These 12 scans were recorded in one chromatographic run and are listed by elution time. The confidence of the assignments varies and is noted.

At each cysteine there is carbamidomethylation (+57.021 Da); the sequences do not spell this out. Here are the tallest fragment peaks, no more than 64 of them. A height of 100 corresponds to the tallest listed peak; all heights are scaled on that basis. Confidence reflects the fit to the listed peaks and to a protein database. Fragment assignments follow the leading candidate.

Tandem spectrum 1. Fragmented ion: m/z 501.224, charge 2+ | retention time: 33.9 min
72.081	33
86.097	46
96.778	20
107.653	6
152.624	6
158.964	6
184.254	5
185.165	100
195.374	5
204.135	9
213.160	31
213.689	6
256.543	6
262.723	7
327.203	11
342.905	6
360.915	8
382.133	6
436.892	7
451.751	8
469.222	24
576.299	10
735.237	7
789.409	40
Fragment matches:
204.135	y2
Interpretation: EAGDMFFGK
Estimated probability: 60%

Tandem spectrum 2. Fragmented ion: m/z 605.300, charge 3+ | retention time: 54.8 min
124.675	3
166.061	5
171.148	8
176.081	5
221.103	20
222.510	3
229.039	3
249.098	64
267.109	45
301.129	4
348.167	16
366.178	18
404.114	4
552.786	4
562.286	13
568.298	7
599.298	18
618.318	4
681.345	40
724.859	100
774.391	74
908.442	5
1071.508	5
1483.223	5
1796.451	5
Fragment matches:
724.859	y13++
774.391	y14++
249.098	b2-H2O
267.109	b2
681.345	y12++
599.298	prec-H2O+++
366.178	b3
348.167	b3-H2O
562.286	y15+++
568.298	y10++
618.318	y6
Interpretation: EHVSPEFVRDEVASGR
Estimated probability: 90%
Explained intensity: 83%; Cleavages seen: 6 of 15; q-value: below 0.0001; From protein: Phosphomethylpyrimidine synthase (thiC, P45740); Residues the ladder does not order: P5-E6, F7-D10, E11-R16

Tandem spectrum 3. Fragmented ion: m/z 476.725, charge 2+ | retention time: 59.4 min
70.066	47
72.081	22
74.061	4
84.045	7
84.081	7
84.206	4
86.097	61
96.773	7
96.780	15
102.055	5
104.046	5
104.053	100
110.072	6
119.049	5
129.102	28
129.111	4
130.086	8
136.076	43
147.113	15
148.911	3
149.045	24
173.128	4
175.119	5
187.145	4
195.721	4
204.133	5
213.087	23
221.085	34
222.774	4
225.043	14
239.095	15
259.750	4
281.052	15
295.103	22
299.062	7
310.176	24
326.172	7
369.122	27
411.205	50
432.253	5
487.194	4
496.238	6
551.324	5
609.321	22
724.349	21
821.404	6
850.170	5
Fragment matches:
104.053	immonium M
86.097	immonium L/I
411.205	y7++
70.066	immonium P
136.076	immonium Y
129.102	y1-H2O
310.176	y2
213.087	internal PD
609.321	y5
724.349	y6
147.113	y1
130.086	y1-NH3
84.081	immonium K-NH3
326.172	internal PDI
84.045	immonium E-H2O
496.238	y4
821.404	y7
102.055	immonium E
Interpretation: MPDIGEYK
Estimated probability: 99%
Explained intensity: 63%; Cleavages seen: 6 of 7; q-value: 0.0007; From protein: Iron-sulfur cluster assembly protein SufB (sufB, O32162); Residues the ladder does not order: G5-E6

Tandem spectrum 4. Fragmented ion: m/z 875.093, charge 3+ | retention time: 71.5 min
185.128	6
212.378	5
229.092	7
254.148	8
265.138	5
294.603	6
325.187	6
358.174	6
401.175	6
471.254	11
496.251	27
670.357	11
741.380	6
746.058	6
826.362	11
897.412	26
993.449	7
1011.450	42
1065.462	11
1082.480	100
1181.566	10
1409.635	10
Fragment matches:
1082.480	y10
1011.450	y9
496.251	y4
897.412	y8
826.362	y7
471.254	b5
1065.462	y10-NH3
670.357	b7
1409.635	y13
1181.566	y11
254.148	b3-H2O
229.092	internal NN
993.449	y9-H2O
185.128	b2
741.380	b8
325.187	b4-H2O
401.175	internal TANN
Interpretation: ALSAQQAALSTTANNVANANTDGYTR
Estimated probability: 90%
Explained intensity: 91%; Cleavages seen: 11 of 25; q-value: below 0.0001; From protein: Flagellar hook-associated protein 1 (flgK, P39810); Residues the ladder does not order: A1-L2, S3-Q5, Q6-A7, L9-A13, N20-D22, G23-R26

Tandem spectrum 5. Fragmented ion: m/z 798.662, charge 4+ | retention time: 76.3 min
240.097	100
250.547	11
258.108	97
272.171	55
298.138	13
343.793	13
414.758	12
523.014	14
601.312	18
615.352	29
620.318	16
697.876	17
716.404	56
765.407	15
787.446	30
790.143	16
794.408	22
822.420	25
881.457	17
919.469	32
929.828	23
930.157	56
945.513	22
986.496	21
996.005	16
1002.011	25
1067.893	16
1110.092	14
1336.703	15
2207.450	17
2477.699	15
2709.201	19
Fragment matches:
240.097	b2-H2O
258.108	b2
930.157	y25+++ iso1
716.404	y6
272.171	y2
919.469	b16-H2O++
787.446	y7
615.352	y5
929.828	y25+++
945.513	y9
794.408	prec-NH3++++
986.496	y18++
1336.703	y12
Interpretation: EQFPILHQQVNGHDLVYLDSAATSQKPR
Estimated probability: 90%
Explained intensity: 64%; Cleavages seen: 9 of 27; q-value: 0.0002; From protein: Cysteine desulfurase SufS (sufS, O32164); Residues the ladder does not order: E1-Q2, P4-V10, N11-V16, Y17-D19, S20-A21, S24-K26, P27-R28

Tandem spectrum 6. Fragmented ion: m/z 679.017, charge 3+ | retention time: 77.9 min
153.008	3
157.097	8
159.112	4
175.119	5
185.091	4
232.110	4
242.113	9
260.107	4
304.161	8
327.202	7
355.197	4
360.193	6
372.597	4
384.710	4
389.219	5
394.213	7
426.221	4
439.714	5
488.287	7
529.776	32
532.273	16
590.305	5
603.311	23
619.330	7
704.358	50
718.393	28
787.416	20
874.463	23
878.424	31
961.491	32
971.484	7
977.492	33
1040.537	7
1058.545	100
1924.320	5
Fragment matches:
1058.545	y10
704.358	y6
977.492	b8
529.776	y10++
961.491	y9
878.424	b7
718.393	b6
874.463	y8
603.311	y5
532.273	y4
242.113	internal PSG
157.097	internal PS-CO
304.161	y2
619.330	b5
488.287	b4
1040.537	y10-H2O
360.193	internal PYV
175.119	y1
439.714	b7++
389.219	b3
355.197	internal PSGI
185.091	internal PS
232.110	internal VC-CO
260.107	internal VC
Interpretation: KPYVMVCVPSGITAVEER
Estimated probability: 99%
Explained intensity: 86%; Cleavages seen: 13 of 17; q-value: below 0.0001; From protein: Cell shape-determining protein MreB (mreB, Q01465); Residues the ladder does not order: K1-Y3, G11-I12, V15-E16

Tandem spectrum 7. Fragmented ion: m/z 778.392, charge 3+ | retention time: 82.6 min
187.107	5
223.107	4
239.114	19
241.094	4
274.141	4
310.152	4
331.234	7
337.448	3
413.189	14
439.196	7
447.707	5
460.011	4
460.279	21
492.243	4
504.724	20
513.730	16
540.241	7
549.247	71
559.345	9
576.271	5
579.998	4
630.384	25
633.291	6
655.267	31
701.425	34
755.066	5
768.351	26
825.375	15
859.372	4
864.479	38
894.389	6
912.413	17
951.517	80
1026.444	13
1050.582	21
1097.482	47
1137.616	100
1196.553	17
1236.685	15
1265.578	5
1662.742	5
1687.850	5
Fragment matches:
1137.616	y11
951.517	y9
549.247	b11++
1097.482	b11
864.479	y8
701.425	y7
655.267	b6
768.351	b7
630.384	y6
460.279	y4
1050.582	y10
504.724	b10-H2O++
239.114	b2
1196.553	b12
912.413	b9
513.730	b10++
1236.685	y12
825.375	b8
413.189	b8++
1026.444	b10
559.345	y5
331.234	y3
439.196	b4
540.241	b5
633.291	b13-H2O++
894.389	b9-H2O
1265.578	b13-H2O
187.107	internal VS
447.707	b9-H2O++
310.152	b3
274.141	internal SVS
Interpretation: THAETDIGSNAVSVSYAAVELAK
Estimated probability: 99%
Explained intensity: 94%; Cleavages seen: 19 of 22; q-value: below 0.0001; From protein: Glutamyl-tRNA reductase (hemA, P16618); Residues the ladder does not order: T1-H2, L21-K23

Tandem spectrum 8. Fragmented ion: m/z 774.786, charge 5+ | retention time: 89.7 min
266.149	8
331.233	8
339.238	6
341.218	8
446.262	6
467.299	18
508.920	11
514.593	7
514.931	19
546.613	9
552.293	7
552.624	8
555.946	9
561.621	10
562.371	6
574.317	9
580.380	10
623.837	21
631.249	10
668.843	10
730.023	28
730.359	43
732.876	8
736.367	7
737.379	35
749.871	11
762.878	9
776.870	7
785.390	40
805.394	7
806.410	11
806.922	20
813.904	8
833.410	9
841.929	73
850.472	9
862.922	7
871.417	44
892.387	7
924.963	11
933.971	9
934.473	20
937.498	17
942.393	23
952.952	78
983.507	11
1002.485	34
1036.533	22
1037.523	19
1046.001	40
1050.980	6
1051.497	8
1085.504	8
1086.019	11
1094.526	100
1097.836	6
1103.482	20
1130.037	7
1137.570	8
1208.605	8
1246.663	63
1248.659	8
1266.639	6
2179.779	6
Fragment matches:
1094.526	y19++
952.952	y16++
841.929	b14++
1246.663	y11
871.417	y15++
730.359	y19+++ iso1
1046.001	y18++
737.379	y6
1002.485	y17++
730.023	y19+++
1036.533	y9
623.837	y11++
467.299	internal PLKQ
806.410	b13++
983.507	b17++
1086.019	y19-NH3++
924.963	b16-H2O++
668.843	b11++
561.621	b14+++
580.380	b5
833.410	b14-NH3++
850.472	y7
933.971	b16++
574.317	y5
331.233	y3
732.876	b12++
813.904	y14++
805.394	y14-NH3++
1130.037	y20++
339.238	internal PLK
562.371	b5-H2O
446.262	y4
Interpretation: IPLKQPDWDKDQFAPSVYDENHPIGEIYQDIAK
Estimated probability: 99%
Explained intensity: 68%; Cleavages seen: 17 of 32; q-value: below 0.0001; From protein: Iron-sulfur cluster carrier protein (salA, P50863); Residues the ladder does not order: I1-Q5, P6-D11, E20-H22, P23-I24, G25-E26, I31-K33

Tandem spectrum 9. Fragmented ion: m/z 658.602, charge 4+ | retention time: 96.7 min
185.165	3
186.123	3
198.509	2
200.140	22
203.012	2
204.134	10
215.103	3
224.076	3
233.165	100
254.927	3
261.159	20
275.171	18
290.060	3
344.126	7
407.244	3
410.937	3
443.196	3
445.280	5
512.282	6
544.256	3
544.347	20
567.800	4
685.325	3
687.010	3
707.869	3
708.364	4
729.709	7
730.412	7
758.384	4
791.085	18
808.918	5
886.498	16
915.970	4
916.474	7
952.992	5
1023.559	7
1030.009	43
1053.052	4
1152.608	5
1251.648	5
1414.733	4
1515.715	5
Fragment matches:
233.165	a2
1030.009	y20++
200.140	internal AK
261.159	b2
544.347	y6
791.085	y23+++
275.171	y3
886.498	y10
204.134	y2
916.474	y18++ iso1
344.126	internal PMD
730.412	y8
729.709	b20+++
1023.559	y11
512.282	y11++
1152.608	y12
808.918	y16++
445.280	b4
915.970	y18++
1414.733	y14
567.800	y12-H2O++
707.869	y14++
443.196	internal PMDV
687.010	y20+++
186.123	y2-H2O
215.103	internal DV
Interpretation: FILAKPMDVTTYVEHGVADVGIAGK
Estimated probability: 99%
Explained intensity: 86%; Cleavages seen: 14 of 24; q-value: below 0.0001; From protein: ATP phosphoribosyltransferase (hisG, O34520); Residues the ladder does not order: F1-I2, L3-A4, P6-M7, D8-V9, Y12-V13, G16-V17, A18-D19, G21-I22, G24-K25

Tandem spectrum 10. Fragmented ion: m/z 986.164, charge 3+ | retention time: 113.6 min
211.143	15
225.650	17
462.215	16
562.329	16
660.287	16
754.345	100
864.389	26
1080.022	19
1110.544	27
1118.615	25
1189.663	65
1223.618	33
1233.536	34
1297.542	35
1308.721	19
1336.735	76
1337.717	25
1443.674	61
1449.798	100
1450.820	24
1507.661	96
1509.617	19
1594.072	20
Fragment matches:
754.345	y14++
1449.798	b13
1507.661	y14
1336.735	b12
1189.663	b11
1443.674	y14-CH4SO
1297.542	y12
1233.536	y12-CH4SO
864.389	y8
1118.615	b10
462.215	y4
211.143	internal LP
Interpretation: LIGELNHIDLAFLPIGDNFTM[+15.9949]GPEDAK
Estimated probability: 90%
Explained intensity: 73%; Cleavages seen: 7 of 26; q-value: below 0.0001; From protein: UPF0173 metal-dependent hydrolase YtkL (ytkL, Q795U4); Residues the ladder does not order: L1-L10, P14-I15, G16-F19, T20-P23, E24-K27

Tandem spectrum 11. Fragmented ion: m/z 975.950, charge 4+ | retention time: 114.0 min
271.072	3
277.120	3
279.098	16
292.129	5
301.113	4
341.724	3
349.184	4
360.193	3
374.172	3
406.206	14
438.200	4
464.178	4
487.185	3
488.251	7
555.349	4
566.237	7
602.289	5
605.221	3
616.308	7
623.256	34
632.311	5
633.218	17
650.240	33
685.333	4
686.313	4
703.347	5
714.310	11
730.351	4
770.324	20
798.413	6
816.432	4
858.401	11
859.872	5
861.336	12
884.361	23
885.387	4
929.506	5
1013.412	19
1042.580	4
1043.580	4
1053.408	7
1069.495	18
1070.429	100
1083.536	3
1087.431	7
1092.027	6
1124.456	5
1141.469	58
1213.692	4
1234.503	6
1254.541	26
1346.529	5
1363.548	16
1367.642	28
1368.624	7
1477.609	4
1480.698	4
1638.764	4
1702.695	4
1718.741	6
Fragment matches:
1070.429	y10
1141.469	y11
623.256	y6
650.240	b6
1367.642	y13
1254.541	y12
884.361	y8
770.324	y7
1013.412	y9
633.218	b6-NH3
279.098	b2
1363.548	b12
406.206	y4
861.336	b8
714.310	internal PNPEFE
566.237	y5
1053.408	y10-NH3
1087.431	b10
616.308	internal PVYQGA
488.251	internal QPVY
1092.027	y21++
1234.503	b11
1718.741	b15
1124.456	y11-NH3
292.129	internal YQ
1346.529	b12-NH3
301.113	internal DAN
464.178	b4
1638.764	y16
438.200	internal EPNP
1480.698	y14
349.184	y3
1083.536	y21-NH3++
277.120	internal EF
374.172	internal PEF
360.193	internal PVY
Interpretation: YDANGEPNPEFELNQPVYQGASILIAGENFGCGSSR
Estimated probability: 99%
Explained intensity: 81%; Cleavages seen: 21 of 35; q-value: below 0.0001; From protein: 3-isopropylmalate dehydratase small subunit (leuD, P94568); Residues the ladder does not order: Y1-D2, A3-N4, G5-E6, P7-N8, P9-E10, L13-Q15, P16-G20, A21-S22, S34-R36

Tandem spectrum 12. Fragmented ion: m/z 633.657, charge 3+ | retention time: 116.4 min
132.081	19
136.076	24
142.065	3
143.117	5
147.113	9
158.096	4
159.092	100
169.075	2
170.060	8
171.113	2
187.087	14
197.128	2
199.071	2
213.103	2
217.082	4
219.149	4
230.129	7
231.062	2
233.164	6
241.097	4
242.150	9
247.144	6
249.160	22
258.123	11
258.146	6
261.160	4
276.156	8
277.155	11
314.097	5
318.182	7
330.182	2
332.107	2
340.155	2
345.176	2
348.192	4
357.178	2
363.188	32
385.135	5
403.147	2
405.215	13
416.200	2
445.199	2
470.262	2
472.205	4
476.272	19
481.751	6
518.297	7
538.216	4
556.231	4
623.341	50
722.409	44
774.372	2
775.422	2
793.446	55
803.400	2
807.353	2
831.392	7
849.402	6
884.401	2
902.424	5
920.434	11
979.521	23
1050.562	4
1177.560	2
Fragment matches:
159.092	immonium W
793.446	y7
623.341	y5
722.409	y6
363.188	y3
136.076	immonium Y
979.521	y8
249.160	a2
476.272	y4
405.215	b3
920.434	b8
277.155	b2
258.123	internal AW
242.150	internal LQ
147.113	y1
276.156	y2
318.182	internal AVF
230.129	y4-NH3++
518.297	b4
831.392	b7-H2O
233.164	internal FL-CO
258.146	y2-H2O
247.144	internal VF
481.751	y8-NH3++
849.402	b7
902.424	b8-H2O
143.117	internal AV-CO
314.097	internal DDT-H2O
1050.562	y9
261.160	internal FL
472.205	internal QLDD
219.149	internal VF-CO
348.192	internal FLS
217.082	internal DT
199.071	internal DT-H2O
1177.560	b10
357.178	internal QLD
803.400	y14-NH3++
470.262	internal LQLD
403.147	internal DDTA
330.182	internal FLS-H2O
171.113	internal AV
231.062	internal DD
345.176	y3-H2O
332.107	internal DDT
Interpretation: YLQLDDTAWAVFLSEK
Estimated probability: 99%
Explained intensity: 87%; Cleavages seen: 12 of 15; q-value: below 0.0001; From protein: Uncharacterized protein YxjG (yxjG, P42318); Residues the ladder does not order: Y1-L2, D5-T7

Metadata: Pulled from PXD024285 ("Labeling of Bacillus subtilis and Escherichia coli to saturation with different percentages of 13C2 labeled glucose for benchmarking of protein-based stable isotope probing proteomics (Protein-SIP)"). Organisms in this study: Escherichia coli and Bacillus subtilis subsp. subtilis 6051-HGW. Sample conditions: strain: ATCC 6051; material: cells; medium: Bacillus minimal medium with glucose; treatment: glucose-2-13C labeling; dose: 0% 13C2 glucose (natural abundance). Peptides were generated by digestion with trypsin. MS/MS on Q Exactive Plus, fragmentation by HCD.